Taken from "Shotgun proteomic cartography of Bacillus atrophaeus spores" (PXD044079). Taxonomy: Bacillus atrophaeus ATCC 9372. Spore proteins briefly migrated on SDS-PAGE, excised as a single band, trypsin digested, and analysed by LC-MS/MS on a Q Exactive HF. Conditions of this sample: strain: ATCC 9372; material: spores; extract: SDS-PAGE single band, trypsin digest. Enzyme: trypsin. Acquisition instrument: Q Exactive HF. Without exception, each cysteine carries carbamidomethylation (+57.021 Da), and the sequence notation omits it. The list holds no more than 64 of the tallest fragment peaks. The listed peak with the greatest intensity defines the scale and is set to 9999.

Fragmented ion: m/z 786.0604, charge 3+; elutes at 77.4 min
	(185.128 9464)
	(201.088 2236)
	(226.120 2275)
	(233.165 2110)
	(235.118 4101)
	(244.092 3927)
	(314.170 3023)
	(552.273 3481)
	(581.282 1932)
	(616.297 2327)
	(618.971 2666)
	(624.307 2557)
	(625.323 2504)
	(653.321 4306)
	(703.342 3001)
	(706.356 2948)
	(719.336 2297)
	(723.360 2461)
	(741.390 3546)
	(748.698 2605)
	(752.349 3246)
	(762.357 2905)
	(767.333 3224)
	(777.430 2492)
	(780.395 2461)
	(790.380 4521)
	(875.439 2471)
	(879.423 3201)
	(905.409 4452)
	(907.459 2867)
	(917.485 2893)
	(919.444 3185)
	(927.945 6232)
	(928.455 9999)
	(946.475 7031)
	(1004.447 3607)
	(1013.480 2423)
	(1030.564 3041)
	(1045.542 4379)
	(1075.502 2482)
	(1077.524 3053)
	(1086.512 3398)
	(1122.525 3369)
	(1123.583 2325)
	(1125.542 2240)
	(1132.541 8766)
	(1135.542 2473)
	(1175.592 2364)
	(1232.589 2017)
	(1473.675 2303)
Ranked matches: {"LAESTPHFELVGAVDHTYNQK": "confident"}
PTMs: none
Elemental formula: C105H158N28O34
Monoisotopic mass: 2355.1495 Da
Mass error: +4.2 ppm
Intensity explained: 52%
Cleavages seen: 11 of 20
Protein match: 4-hydroxy-tetrahydrodipicolinate reductase (dapB, A0ABM5LYF8)
Location: 24-44
Species: Bacillus atrophaeus
Order not fixed by the main ion series: L1-A2, S4-T5, H7-L10, A13-V14, Y18-K21
Assigned peaks:
185.13,b2+
201.09,internal AE
235.12,internal PH
314.17,b3+
552.27,y4+
581.28,b6-H2O+
616.30,y11++
624.31,internal PHFEL
653.32,y5+
780.40,p-NH3+++
790.38,y6+
879.42,y15++
905.41,y7+
919.44,y16-NH3++
927.95,y16++
928.46,y16++ M+1
1013.48,y18-NH3++
1075.50,y9+
1077.52,y19-H2O++
1086.51,y19++
1125.54,b10+
1132.54,y10+